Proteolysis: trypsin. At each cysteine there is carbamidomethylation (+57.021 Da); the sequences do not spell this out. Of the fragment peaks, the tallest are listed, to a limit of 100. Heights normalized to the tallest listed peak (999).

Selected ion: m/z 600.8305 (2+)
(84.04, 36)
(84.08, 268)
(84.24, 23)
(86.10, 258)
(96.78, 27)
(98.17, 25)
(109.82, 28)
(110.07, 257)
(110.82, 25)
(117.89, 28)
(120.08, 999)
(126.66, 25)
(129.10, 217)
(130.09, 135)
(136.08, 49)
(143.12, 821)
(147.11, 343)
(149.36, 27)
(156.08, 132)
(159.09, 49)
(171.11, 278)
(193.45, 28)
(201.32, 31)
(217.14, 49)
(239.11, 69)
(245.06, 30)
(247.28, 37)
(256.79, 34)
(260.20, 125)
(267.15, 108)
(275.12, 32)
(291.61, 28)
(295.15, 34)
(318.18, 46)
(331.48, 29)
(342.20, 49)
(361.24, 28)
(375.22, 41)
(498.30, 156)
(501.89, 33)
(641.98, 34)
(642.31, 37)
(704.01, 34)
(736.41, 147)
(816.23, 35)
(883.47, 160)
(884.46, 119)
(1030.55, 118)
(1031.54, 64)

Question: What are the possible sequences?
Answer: AVFFTHHTLK 0.99

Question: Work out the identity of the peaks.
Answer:
120.08  imm. F
143.12  a2
147.11  y1
171.11  b2
84.08  imm. K-NH3
86.10  imm. L/I
110.07  imm. H
129.10  y1-H2O
883.47  y7
498.30  y4
736.41  y6
130.09  y1-NH3
260.20  y2
1030.55  y8
267.15  int FF-CO
239.11  int TH
318.18  b3
295.15  int FF
275.12  int HH
361.24  y3

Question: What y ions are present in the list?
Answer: y1, y2, y3, y4, y6, y7 and y8.

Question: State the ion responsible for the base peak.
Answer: Identity of m/z 120.08: imm. F - the immonium ion of phenylalanine.

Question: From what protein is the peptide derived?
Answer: carbonic anhydrase (BB451_03625, A0AB73RCJ5, Helicobacter pylori), residues 79 to 88; the same sequence is also encoded elsewhere (other genes: 37).

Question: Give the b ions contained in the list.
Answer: b2 and b3.